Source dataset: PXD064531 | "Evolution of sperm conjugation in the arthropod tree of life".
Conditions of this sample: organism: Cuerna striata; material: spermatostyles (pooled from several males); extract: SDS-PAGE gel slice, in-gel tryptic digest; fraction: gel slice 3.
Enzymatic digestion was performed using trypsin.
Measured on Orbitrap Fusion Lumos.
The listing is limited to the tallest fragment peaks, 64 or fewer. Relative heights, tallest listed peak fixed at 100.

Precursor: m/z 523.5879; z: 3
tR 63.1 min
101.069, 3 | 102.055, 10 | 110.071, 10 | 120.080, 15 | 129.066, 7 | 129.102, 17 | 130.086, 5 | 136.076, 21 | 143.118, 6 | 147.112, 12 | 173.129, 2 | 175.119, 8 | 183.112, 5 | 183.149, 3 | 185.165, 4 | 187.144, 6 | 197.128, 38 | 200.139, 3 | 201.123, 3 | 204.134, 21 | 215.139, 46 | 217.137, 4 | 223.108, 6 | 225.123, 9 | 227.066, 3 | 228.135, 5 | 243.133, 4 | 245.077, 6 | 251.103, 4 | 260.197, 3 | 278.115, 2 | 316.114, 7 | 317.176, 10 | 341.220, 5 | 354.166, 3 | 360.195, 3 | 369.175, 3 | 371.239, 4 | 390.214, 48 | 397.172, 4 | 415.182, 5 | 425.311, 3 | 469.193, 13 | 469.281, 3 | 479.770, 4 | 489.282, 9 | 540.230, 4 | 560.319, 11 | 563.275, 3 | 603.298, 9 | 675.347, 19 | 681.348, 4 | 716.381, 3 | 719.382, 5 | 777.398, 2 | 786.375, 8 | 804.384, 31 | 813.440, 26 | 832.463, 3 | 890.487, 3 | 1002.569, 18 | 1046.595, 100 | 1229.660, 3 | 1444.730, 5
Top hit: GAVYSYDPIGHYAR [probable, 90%]
Calculated mass: 1567.7419 Da
Precursor error: -0.0 ppm
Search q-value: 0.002
Protein: Proteasome subunit beta (g.5526, A0A1B6EQR0)
Precursor neutral mass: 1567.742 Da
Stretches of unproven order: G1-A2, Y4-D7, G10-A13
Labelled peaks:
110.071,H immonium
129.066,b2
136.076,Y immonium
175.119,y1
200.139,a3
228.135,b3
603.298,y5
716.381,y6
813.440,y7